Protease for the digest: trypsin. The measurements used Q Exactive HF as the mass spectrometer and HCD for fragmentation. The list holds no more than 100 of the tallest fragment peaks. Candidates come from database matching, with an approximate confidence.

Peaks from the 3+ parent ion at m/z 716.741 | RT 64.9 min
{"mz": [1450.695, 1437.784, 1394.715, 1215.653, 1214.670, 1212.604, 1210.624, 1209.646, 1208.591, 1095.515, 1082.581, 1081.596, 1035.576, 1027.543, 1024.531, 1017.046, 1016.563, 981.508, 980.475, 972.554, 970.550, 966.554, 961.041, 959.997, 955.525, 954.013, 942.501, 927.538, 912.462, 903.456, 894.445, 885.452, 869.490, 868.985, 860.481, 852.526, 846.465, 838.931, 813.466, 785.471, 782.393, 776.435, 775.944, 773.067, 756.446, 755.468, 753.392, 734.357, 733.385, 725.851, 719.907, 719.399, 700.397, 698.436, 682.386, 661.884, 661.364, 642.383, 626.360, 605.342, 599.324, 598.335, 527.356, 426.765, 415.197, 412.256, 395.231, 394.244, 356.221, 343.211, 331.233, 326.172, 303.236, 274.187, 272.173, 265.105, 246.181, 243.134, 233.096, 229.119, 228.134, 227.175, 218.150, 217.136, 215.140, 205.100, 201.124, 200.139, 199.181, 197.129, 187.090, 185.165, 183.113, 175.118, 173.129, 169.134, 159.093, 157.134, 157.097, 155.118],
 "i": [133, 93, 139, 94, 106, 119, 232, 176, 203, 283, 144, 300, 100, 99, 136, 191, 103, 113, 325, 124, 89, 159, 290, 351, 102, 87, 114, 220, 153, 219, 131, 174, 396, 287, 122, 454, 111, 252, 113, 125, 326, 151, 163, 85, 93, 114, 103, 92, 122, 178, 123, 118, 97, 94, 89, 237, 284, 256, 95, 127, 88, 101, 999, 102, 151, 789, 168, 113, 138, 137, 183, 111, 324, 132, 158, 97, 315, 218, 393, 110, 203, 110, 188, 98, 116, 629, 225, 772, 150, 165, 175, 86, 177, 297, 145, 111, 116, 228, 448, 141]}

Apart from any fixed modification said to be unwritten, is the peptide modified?
Affirmative: propionylation on K3.

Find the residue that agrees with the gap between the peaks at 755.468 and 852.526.
Between the peaks lies a gap of 97.058, matching proline (P), for which the residue mass is 97.053.

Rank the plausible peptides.
  NLK[+56.0262]WLDLKDNPLDPVLAK	fairly confident

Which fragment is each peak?
y5 527.356 | b3 412.256 | a2 200.139 | y8 852.526 | y15++ M+1 869.490 | y10 1081.596 | y16++ 961.041 | y15++ 868.985 | y6 642.383 | y12++ 661.884 | y2-NH3 201.124 | b2 228.134 | y2 218.150 | y3 331.233 | b3-NH3 395.231 | y14++ 775.944 | y9 966.554 | int(WLD) 415.197 | y11++ 605.342 | y13++ M+1 719.907 | y15-NH3++ 860.481 | y13++ 719.399 | immonium W 159.093 | y7 755.468 | b3-H2O 394.244 | int(PLD) 326.172 | y8++ 426.765 | b4 598.335 | y13 1437.784

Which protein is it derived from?
Leucine-rich repeat-containing protein 59 (LRRC59, Q96AG4), residues 109 to 126.

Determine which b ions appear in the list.
b2, b3 and b4.